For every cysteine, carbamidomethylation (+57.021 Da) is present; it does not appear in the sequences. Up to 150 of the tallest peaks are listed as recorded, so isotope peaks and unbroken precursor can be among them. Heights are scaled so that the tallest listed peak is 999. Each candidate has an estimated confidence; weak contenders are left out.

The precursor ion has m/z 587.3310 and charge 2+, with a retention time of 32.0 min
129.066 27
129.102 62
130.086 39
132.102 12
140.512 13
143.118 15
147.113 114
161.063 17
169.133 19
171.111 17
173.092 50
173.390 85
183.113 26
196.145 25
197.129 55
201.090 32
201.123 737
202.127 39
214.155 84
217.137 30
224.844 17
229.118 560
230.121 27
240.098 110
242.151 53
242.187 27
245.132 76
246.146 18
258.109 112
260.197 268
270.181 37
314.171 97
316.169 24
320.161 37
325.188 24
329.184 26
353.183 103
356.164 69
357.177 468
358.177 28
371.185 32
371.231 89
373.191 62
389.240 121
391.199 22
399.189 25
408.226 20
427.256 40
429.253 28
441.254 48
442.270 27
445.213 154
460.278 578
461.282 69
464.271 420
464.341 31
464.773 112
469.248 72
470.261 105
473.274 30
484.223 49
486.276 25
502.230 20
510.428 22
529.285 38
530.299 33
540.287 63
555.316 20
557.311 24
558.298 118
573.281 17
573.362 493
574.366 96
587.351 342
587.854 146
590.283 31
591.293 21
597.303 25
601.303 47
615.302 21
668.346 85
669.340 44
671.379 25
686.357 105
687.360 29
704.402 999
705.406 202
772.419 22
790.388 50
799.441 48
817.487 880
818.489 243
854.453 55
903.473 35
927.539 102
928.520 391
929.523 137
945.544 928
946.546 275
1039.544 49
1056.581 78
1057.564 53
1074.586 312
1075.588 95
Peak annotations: 129.102 -> y1-H2O+; 130.086 -> y1-NH3+; 147.113 -> y1+; 201.123 -> a2+; 202.127 -> a2+ isotope; 214.155 -> int. QL-CO; 217.137 -> int. LM-CO; 229.118 -> b2+; 230.121 -> b2+ isotope; 240.098 -> int. EQ-H2O; 242.151 -> int. QL; 242.187 -> y2-H2O+; 245.132 -> int. LM; 258.109 -> int. EQ; 260.197 -> y2+; 314.171 -> int. IAE; 316.169 -> int. MIA; 329.184 -> a3+; 357.177 -> b3+; 358.177 -> b3+ isotope; 371.231 -> y3-H2O+; 373.191 -> int. QLM; 389.240 -> y3+; 427.256 -> int. IAEI; 429.253 -> int. LMIA; 442.270 -> y4-H2O+; 445.213 -> int. MIAE; 460.278 -> y4+; 461.282 -> y4+ isotope; 464.271 -> y8-H2O++; 464.773 -> y8-H2O++ isotope; 470.261 -> b4+; 473.274 -> y8++; 486.276 -> int. QLMI; 502.230 -> int. EQLM; 529.285 -> y9-NH3++; 573.362 -> y5+; 574.366 -> y5+ isotope; 601.303 -> b5+; 704.402 -> y6+; 705.406 -> y6+ isotope; 817.487 -> y7+; 818.489 -> y7+ isotope; 927.539 -> y8-H2O+; 928.520 -> y8-NH3+; 929.523 -> y8-NH3+ isotope; 945.544 -> y8+; 946.546 -> y8+ isotope; 1056.581 -> y9-H2O+; 1057.564 -> y9-NH3+; 1074.586 -> y9+; 1075.588 -> y9+ isotope
Best hit: VEQLMIAEIK
Probability: 99%
Calculated mass: 1172.6475 Da | Bonds covered: 9 of 9 | From protein: Chorismate synthase (aroC, A0A0D8FU65) | Residues: 193-202 | Protein's organism: Ferrimicrobium acidiphilum

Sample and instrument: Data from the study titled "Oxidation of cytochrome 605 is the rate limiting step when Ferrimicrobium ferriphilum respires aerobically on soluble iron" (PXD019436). Sample species: Ferrimicrobium acidiphilum DSM 19497. Conditions of this sample: run type: fraction series; strain: DSM 19497; material: cells; fraction: basic reverse phase fraction 09. The digest was prepared with trypsin. Instrument: Orbitrap Fusion; fragmentation: HCD.